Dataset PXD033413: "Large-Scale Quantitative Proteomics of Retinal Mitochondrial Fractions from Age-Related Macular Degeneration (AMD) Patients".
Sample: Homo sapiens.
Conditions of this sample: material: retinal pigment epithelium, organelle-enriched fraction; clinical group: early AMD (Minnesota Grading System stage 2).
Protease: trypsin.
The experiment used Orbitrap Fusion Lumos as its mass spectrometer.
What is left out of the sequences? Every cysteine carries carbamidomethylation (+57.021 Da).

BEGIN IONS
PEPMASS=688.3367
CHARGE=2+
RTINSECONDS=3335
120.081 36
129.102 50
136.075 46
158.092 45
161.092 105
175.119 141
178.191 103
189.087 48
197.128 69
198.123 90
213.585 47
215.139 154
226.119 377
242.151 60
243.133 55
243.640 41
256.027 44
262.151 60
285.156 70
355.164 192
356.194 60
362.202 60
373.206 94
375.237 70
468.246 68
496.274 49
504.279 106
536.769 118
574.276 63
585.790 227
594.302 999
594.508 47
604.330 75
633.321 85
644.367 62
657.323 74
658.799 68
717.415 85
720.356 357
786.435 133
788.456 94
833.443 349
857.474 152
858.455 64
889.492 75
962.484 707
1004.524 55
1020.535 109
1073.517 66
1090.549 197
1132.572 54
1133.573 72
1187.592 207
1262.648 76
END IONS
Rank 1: TSPQELSEELSR, very strong
Modified residues: none; Precursor mass error: -2.8 ppm; Matched intensity: 69%; Bond coverage: 10 of 11; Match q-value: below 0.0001; Protein: E3 ubiquitin-protein ligase NEDD4-like (NEDD4L, Q96PU5); Residues: 302-313; Species: Homo sapiens; Observed mass: 1374.659 Da
What each peak is:
158.092	y1-NH3
161.092	a2
175.119	y1
189.087	b2
198.123	int PQ-CO
215.139	int EL-CO
226.119	int PQ
243.133	int EL
262.151	y2
355.164	int PQE
375.237	y3
468.246	int PQEL
504.279	y4
536.769	y9-H2O²⁺
585.790	y10-NH3²⁺
594.302	y10²⁺
633.321	y5
720.356	y6
833.443	y7
962.484	y8
1073.517	y9-NH3
1090.549	y9
1187.592	y10